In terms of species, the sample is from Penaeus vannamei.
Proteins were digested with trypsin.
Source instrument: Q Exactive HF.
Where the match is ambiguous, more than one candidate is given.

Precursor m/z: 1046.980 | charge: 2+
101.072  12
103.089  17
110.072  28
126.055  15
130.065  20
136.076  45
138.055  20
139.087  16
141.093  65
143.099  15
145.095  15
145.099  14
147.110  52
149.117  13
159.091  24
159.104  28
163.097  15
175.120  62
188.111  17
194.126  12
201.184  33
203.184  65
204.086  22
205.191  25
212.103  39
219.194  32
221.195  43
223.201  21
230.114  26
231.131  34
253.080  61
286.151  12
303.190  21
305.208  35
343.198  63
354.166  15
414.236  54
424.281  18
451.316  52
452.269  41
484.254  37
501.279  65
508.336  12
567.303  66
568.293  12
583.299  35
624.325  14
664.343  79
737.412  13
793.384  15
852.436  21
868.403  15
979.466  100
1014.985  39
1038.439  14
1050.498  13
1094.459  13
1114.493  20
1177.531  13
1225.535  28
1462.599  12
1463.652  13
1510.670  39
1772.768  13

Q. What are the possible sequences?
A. [+304.2054]-FDGLDM[+15.9949]DWEYPTQR
Estimated confidence: 99%

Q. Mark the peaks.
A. y1 (175.120); y4 (501.279); y5 (664.343); y6 (793.384); y7 (979.466); b2 (567.303); b3 (624.325); b4 (737.412); b5 (852.436); b7 (1114.493); y2-NH3 (286.151); y4-NH3 (484.254); y9-CH4SO (1177.531); b7-CH4SO (1050.498); b12-H2O (1772.768); a1 (424.281); precursor-CH4SO++ (1014.985); imm(Q) (101.072); imm(Y) (136.076); imm(W) (159.091)

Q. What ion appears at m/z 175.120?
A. m/z: 175.120 | Ion: y1 | Description: the last residue (R), charge 1+

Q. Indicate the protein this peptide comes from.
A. Chitinase (C7M84_014271, A0A423STZ3), residues 168 to 181; number of other genes with the same peptide: 7.